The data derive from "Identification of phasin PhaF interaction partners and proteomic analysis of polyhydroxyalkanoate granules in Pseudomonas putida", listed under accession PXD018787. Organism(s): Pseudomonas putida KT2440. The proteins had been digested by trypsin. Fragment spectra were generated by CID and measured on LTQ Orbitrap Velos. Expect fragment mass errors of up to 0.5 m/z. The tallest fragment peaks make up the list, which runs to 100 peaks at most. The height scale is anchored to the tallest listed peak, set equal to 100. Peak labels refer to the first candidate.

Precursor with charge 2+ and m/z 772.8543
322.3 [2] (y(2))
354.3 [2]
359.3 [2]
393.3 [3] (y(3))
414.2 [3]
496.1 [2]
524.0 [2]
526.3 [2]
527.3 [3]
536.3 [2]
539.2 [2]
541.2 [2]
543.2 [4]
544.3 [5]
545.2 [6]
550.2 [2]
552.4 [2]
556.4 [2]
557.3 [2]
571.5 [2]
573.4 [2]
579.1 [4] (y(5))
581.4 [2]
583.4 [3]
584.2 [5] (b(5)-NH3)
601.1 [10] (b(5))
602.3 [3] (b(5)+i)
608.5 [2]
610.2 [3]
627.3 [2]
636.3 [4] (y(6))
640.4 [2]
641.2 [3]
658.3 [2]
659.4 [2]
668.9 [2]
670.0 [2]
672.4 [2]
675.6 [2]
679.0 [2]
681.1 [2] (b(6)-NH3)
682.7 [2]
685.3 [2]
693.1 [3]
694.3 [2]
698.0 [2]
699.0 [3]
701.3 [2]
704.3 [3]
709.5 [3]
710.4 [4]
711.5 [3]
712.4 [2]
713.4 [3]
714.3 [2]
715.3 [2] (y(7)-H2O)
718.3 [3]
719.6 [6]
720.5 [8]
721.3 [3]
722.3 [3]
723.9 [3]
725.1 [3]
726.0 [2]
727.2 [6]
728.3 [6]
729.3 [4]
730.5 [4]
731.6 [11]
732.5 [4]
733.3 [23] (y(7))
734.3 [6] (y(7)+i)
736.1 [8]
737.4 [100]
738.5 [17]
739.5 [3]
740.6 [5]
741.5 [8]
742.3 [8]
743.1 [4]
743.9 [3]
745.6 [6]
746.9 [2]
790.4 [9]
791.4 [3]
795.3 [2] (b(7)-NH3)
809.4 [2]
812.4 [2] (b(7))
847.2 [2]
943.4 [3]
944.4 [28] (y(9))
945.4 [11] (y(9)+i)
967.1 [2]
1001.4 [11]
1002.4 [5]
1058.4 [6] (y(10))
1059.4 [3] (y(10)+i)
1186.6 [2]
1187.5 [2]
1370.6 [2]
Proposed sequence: [+57.0215]-ATEQNPNPGGEAFR
Confidence: weak
Runners-up: ATE[+57.0215]QNPNPGGEAFR, very weak
Too few site-determining ions to place the modification firmly.
Measured neutral mass: 1543.694 Da